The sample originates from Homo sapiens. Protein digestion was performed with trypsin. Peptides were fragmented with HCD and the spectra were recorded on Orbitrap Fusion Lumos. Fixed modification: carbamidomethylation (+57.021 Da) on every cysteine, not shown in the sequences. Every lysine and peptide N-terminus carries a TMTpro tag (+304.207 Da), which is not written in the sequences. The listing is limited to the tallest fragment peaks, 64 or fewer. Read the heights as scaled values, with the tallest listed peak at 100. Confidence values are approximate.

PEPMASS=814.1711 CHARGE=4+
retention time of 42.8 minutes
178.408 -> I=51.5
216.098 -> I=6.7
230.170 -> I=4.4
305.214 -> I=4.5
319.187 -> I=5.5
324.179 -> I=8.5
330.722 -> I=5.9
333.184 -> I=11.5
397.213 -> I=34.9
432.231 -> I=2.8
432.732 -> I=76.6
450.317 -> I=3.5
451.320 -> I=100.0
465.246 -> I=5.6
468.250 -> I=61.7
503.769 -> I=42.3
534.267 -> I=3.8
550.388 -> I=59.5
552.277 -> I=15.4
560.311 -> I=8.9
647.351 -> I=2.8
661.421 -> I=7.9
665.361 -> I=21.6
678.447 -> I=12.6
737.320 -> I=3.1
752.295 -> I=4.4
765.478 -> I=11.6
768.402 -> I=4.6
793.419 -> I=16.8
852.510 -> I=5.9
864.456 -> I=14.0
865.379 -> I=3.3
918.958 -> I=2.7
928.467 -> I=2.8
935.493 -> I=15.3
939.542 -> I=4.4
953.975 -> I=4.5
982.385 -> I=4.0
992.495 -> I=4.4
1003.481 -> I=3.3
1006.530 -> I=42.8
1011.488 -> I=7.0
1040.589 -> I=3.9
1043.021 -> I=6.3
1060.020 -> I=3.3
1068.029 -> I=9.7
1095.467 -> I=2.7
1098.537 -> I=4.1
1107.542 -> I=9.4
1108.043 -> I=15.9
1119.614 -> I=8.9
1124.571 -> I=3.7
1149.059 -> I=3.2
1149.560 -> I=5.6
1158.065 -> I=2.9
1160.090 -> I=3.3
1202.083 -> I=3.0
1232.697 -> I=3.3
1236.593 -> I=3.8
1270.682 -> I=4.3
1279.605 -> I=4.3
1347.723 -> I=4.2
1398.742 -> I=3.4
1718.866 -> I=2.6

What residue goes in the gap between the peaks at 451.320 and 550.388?
Gap: 99.068 | Match: valine (V) | Residue mass: 99.068

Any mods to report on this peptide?
No reportable modification.

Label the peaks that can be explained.
  216.098 int SQ
  305.214 intact tag
  451.320 y1
  465.246 b1
  534.267 b2-H2O
  550.388 y2
  552.277 b2
  647.351 b3-H2O
  661.421 y3-NH3
  665.361 b3
  678.447 y3
  765.478 y4
  768.402 y11²⁺
  793.419 b4
  852.510 y5
  864.456 b5
  928.467 b15²⁺
  935.493 b6
  939.542 y6
  953.975 y15²⁺
  992.495 b16²⁺
  1006.530 b7
  1011.488 y16²⁺
  1040.589 y7
  1043.021 b17²⁺
  1068.029 y17²⁺
  1098.537 b18-H2O²⁺
  1107.542 b18²⁺
  1108.043 b18²⁺ 13C
  1119.614 b8
  1124.571 y18²⁺
  1149.059 b19-H2O²⁺
  1149.560 b19-NH3²⁺
  1158.065 b19²⁺
  1160.090 y19²⁺
  1232.697 b9
  1236.593 b21-NH3²⁺
  1270.682 y9
  1279.605 b22-H2O²⁺
  1347.723 b10
  1398.742 y10
  1718.866 b14

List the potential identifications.
CSLQAAAILDANDAHQTETSSSQVK [0.99]